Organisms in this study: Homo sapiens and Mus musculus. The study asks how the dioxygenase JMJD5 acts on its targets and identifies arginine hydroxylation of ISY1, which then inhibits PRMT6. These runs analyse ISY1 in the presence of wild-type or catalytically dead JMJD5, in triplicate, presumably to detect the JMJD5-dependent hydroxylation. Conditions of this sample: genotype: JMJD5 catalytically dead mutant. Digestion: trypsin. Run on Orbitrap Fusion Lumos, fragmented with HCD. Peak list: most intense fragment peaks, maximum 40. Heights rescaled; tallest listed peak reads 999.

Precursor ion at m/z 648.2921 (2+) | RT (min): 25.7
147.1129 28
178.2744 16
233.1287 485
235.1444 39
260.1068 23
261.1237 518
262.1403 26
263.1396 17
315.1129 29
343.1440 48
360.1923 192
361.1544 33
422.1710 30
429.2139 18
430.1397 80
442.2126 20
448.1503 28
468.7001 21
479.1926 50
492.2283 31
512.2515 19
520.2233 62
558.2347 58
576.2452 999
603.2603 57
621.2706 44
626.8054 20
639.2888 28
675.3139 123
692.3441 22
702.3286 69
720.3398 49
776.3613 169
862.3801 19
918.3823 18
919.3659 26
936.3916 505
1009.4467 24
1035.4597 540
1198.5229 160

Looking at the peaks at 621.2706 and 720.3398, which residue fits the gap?
The separation is 99.0692, consistent with valine (V) at residue mass 99.0684.

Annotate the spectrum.
y5	576.2452
y9	1035.4597
b2	261.1237
y8	936.3916
a2	233.1287
b3	360.1923
y7	776.3613
y10	1198.5229
y6	675.3139
int(PGC[Carbamidomethyl]D)	430.1397
b6-H2O	702.3286
b4	520.2233
y5-H2O	558.2347
b5-H2O	603.2603
y4	479.1926
b6	720.3398
int(VC[Carbamidomethyl]T-H2O)	343.1440
b5	621.2706
int(YV-CO)	235.1444
int(VC[Carbamidomethyl]T)	361.1544
a4	492.2283
y3	422.1710
int(PGC[Carbamidomethyl])	315.1129
p-H2O²⁺	639.2888
y1	147.1129
y2	262.1403
y8-NH3	919.3659
int(VC[Carbamidomethyl])	260.1068
a6	692.3441
y8²⁺	468.7001
y8-H2O	918.3823
int(YV)	263.1396

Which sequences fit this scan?
PYVC[Carbamidomethyl]TVPGC[Carbamidomethyl]DK (99%)

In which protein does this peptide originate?
Zinc finger protein 143 (ZNF143, P52747, Homo sapiens), residues 386 to 396 (other genes whose proteins hold it: 1).

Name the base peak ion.
m/z 576.2452, ion y5, the last 5 residues (PGCDK), charge 1+.

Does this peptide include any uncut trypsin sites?
It has none.

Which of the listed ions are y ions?
y1, y2, y3, y4, y5, y6, y7, y8, y9 and y10.